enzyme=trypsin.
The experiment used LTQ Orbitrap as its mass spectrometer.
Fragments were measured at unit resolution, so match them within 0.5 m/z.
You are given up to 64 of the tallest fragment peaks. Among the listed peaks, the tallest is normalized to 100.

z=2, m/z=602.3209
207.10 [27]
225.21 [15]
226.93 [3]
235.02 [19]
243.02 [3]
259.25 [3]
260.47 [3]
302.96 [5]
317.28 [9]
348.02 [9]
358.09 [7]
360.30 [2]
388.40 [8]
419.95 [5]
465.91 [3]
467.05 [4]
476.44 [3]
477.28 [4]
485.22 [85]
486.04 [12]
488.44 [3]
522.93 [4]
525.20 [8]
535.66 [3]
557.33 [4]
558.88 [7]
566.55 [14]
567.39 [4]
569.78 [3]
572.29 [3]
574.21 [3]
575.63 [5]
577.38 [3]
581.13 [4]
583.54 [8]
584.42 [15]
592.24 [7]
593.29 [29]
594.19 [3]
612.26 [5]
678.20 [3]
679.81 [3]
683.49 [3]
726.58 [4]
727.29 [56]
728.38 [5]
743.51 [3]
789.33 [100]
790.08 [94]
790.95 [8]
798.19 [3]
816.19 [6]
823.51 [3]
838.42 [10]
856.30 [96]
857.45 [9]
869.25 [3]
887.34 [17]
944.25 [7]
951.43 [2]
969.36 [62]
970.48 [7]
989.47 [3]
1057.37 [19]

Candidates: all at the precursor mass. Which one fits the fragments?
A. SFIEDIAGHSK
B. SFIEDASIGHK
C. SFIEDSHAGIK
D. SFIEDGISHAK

Answer: C

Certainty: confident, 99%
Peaks accounted for: y3 = 317.28, y5 = 525.20, y6 = 612.26, y7 = 727.29, y8 = 856.30, y9 = 969.36, y9++ = 485.22, b2 = 235.02, b3 = 348.02, b4 = 477.28, b5 = 592.24, b7 = 816.19, b8 = 887.34, b9 = 944.25, b10 = 1057.37, y2-NH3 = 243.02, y9-H2O = 951.43, b5-H2O = 574.21, b7-H2O = 798.19, b8-H2O = 869.25, a2 = 207.10, parent-H2O++ = 593.29, y7 iso1 = 728.38, y8 iso1 = 857.45, y9 iso1 = 970.48